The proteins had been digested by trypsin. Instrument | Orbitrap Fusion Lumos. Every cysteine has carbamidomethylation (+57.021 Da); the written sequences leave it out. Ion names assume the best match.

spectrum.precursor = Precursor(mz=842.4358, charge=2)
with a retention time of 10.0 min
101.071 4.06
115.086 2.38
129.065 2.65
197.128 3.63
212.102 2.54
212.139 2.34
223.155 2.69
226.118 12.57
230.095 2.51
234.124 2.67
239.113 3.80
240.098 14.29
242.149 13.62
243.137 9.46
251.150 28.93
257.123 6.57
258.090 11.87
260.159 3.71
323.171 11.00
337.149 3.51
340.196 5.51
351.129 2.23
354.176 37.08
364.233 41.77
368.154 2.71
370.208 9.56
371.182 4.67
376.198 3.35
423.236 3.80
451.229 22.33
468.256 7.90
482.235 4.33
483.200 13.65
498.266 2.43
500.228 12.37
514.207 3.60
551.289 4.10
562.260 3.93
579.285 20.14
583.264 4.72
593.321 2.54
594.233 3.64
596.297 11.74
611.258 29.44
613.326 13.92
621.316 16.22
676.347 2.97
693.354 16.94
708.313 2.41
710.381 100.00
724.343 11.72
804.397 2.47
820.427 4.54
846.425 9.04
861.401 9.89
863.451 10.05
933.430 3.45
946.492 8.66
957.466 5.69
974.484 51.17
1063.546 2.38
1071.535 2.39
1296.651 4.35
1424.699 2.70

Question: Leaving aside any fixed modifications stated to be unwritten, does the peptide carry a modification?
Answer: No modifications to list.

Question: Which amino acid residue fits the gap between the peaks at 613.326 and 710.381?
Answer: Measured gap 97.055 versus residue mass 97.053: a match to proline (P).

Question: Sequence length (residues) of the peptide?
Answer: 14 residues long.

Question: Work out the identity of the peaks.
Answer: {"y2 +QL": 260.16, "y5 +PQQ": 613.33, "y6 +P": 710.38, "y9 +PQQ": 1063.55, "b2 +LH": 251.15, "b3 +L": 364.23, "b5 +PC": 621.32, "b7 +PQ": 846.43, "b8 +Q": 974.48, "b9 +P": 1071.54, "b11 +PQ": 1296.65, "b12 +Q": 1424.70, "y2-H2O": 242.15, "y3-H2O": 370.21, "y4-H2O": 498.27, "y5-NH3": 596.30, "y6-NH3": 693.35, "b8-NH3": 957.47, "a2": 223.16, "a5": 593.32, "a8": 946.49, "internal PQ": 226.12, "internal PC-CO": 230.10, "internal QQ": 257.12, "internal PC": 258.09, "internal QPP": 323.17, "internal PQQ": 354.18, "internal PQQP": 451.23, "internal PQQQ": 482.24, "internal PCPQ": 483.20, "internal CPQQ": 514.21, "internal PPQQQ": 579.29, "internal PCPQQ": 611.26, "internal PCPQQP": 708.31, "Q immonium": 101.07}

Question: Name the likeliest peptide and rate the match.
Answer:
* LHLPCPQQPPQQQL	0.99

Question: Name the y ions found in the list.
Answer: y2, y5, y6 and y9.

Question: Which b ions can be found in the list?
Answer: b2, b3, b5, b7, b8, b9, b11 and b12.

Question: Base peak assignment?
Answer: The peak at m/z 710.381 is y6: the last 6 residues (PPQQQL), charge 1+.

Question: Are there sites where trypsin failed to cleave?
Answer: Zero.